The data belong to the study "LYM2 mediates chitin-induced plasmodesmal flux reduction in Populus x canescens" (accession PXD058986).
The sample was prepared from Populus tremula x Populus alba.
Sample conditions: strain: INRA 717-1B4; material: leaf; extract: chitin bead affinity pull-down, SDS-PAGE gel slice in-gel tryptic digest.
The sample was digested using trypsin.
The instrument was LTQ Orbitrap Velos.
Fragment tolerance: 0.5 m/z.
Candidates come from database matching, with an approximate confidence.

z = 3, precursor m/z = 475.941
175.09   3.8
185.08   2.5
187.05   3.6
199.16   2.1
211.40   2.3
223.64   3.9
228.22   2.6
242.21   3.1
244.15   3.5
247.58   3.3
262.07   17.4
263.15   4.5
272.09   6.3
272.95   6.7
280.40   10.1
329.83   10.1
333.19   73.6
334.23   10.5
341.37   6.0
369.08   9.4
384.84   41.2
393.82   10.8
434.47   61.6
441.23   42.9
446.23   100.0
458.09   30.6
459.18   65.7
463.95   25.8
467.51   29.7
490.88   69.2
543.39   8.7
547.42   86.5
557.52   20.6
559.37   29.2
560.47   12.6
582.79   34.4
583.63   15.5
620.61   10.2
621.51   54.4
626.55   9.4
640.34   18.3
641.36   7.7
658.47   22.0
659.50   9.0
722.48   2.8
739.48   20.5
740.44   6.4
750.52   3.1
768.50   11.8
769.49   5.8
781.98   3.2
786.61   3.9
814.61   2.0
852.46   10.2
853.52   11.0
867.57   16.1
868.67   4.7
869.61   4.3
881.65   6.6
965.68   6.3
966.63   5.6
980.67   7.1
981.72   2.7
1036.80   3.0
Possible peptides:
1. KPDEAVQVLLASR (confidence 99%)
Mods: none | Backbone bonds with an ion: 8 of 12 | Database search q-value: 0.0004 | Precursor neutral mass: 1424.801 Da
Peak annotations:
y1	175.09
y4^2	223.64
y2-18	244.15
y2	262.07
y5^2	280.40
y6^2	329.83
y3	333.19
b7^2	384.84
y7^2	393.82
b8^2	434.47
y4	446.23
b9^2	490.88
y10^2	543.39
b10^2	547.42
y5	559.37
y5 M+1	560.47
b11^2	582.79
b12^2	626.55
b6	640.34
b6 M+1	641.36
y6	658.47
y6 M+1	659.50
b7 or y7-18	768.50
y7	786.61
b8 or y8-18	867.57
b9	980.67
b9 M+1	981.72